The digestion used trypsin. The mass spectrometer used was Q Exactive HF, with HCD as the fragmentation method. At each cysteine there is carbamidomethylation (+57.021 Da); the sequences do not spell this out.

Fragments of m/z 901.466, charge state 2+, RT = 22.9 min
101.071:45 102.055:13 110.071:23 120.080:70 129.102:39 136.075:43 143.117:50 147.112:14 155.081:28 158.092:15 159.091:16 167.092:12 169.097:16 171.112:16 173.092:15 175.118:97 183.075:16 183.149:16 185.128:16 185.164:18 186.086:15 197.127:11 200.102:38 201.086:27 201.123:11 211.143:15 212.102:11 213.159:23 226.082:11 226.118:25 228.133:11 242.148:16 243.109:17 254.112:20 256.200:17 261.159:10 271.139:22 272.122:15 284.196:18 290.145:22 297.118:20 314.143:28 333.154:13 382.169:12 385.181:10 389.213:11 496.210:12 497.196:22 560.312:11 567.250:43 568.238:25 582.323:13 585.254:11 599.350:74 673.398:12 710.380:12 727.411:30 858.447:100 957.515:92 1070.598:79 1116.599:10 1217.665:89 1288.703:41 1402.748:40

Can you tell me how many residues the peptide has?
The peptide has 16 residues.

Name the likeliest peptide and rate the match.
1. EAAQNAFLVMQPLVDR: high

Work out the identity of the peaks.
imm(Q): 101.071
a1: 102.055
imm(F): 120.080
y1-NH3: 158.092
a2: 173.092
y1: 175.118
b2-H2O: 183.075
internal PL-CO: 183.149
internal LV-CO: 185.164
internal NA: 186.086
internal AQ: 200.102
b2: 201.086
internal PL: 211.143
internal LV: 213.159
internal QP: 226.118
internal QN: 243.109
b3-H2O: 254.112
internal FL: 261.159
internal AAQ: 271.139
b3: 272.122
y2: 290.145
internal AQN: 314.143
internal NAF: 333.154
b4-H2O: 382.169
internal AAQN: 385.181
y3: 389.213
b5-H2O: 496.210
b5-NH3: 497.196
b6-H2O: 567.250
b6-NH3: 568.238
y5-NH3: 582.323
y5: 599.350
y6-NH3: 710.380
y6: 727.411
y7: 858.447
y8: 957.515
y9: 1070.598
y10: 1217.665
y11: 1288.703
y12: 1402.748

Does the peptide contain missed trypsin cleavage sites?
No missed cleavages.

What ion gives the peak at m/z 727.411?
For m/z 727.411, the assignment is y6: the last 6 residues (QPLVDR), charge 1+.

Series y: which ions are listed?
y1, y2, y3, y5, y6, y7, y8, y9, y10, y11 and y12.